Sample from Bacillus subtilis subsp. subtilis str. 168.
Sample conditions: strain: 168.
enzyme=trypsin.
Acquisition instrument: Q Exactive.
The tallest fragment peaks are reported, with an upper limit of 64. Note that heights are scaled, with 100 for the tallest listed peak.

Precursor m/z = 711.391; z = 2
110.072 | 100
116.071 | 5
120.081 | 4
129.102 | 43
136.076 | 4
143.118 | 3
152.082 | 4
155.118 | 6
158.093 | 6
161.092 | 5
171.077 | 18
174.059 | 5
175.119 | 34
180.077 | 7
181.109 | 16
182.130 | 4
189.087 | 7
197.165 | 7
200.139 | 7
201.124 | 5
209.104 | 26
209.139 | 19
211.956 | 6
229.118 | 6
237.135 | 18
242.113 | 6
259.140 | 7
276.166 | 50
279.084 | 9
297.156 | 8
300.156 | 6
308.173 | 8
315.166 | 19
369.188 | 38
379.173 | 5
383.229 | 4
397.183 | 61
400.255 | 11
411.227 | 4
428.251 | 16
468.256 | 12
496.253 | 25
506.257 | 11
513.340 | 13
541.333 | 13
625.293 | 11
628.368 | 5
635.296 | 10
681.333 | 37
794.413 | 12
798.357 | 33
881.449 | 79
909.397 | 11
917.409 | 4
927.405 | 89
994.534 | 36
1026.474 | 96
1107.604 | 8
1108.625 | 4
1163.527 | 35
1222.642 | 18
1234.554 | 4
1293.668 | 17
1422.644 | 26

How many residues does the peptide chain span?
Its length is 14 residues.

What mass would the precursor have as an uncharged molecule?
From (m/z − 1.00728) × 2 we get 1420.767 Da.

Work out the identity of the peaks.
175.119 is y1 +R, 681.333 is y7, 794.413 is y8 +I, 881.449 is y9 +S, 994.534 is y10 +I, 1107.604 is y11 +L, 1222.642 is y12 +D, 1293.668 is y13 +A, 200.139 is b2 +KA, 315.166 is b3 +D, 428.251 is b4 +L, 541.333 is b5 +I, 628.368 is b6 +S, 158.093 is y1-17, 182.130 is b2-18, 297.156 is b3-18, 411.227 is b4-17, 400.255 is a4, 513.340 is a5, 300.156 is int ADL, 136.076 is immonium Y

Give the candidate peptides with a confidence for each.
KADLISIGGGTYAR 0.99

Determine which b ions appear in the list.
b2, b3, b4, b5 and b6.

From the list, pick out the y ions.
y1, y7, y8, y9, y10, y11, y12 and y13.

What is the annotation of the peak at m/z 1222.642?
m/z 1222.642 is assigned as y12, that is, the last 12 residues (DLISIGGGTYAR), charge 1+.

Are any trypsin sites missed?
Missed cleavages: 1; C-terminal to K1.